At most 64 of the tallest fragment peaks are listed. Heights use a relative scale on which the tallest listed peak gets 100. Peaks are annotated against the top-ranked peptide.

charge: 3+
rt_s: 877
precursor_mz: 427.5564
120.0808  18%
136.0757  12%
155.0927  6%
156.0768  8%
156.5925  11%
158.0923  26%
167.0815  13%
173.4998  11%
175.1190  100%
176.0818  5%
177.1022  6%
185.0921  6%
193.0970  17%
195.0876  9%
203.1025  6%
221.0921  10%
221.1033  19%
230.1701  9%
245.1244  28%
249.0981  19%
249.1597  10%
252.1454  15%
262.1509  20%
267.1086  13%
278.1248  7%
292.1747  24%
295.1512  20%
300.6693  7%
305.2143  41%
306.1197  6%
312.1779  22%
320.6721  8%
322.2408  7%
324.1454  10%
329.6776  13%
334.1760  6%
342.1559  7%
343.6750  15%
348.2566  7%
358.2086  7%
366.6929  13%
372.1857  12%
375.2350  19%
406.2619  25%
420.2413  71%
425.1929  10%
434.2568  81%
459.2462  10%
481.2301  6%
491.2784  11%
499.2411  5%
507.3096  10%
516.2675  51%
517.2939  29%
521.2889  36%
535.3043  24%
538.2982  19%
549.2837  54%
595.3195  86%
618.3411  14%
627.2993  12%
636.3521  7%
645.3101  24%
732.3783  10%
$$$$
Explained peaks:
* 120.08 = imm. F
* 156.59 = y2^2
* 158.09 = y1-NH3
* 175.12 = y1
* 295.15 = y2-NH3
* 305.21 = cleaved tag
* 312.18 = y2
* 342.16 = int. GFH
* 406.26 = a1
* 434.26 = b1
* 459.25 = y3
* 499.24 = y4-NH3
* 507.31 = a2
* 516.27 = y4
* 517.29 = b2-H2O
* 535.30 = b2
* 618.34 = b3-H2O
* 627.30 = y5-H2O
* 636.35 = b3
* 645.31 = y5
Candidate: [+304.2071]-ETTEGFHR
Posterior probability: 0.99
Modifications: a TMTpro tag on the N-terminus | Calculated mass: 1279.6482 Da | Matched intensity: 43% | Bonds covered: 7 of 7 | Organism: Rattus norvegicus | Order not shown by the fragments: none

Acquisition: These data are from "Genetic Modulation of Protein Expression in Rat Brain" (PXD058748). Sampled organism(s): Rattus norvegicus. Conditions of this sample: material: whole brain. The protease here was trypsin. Mass spectrometer Orbitrap Fusion, fragmentation HCD.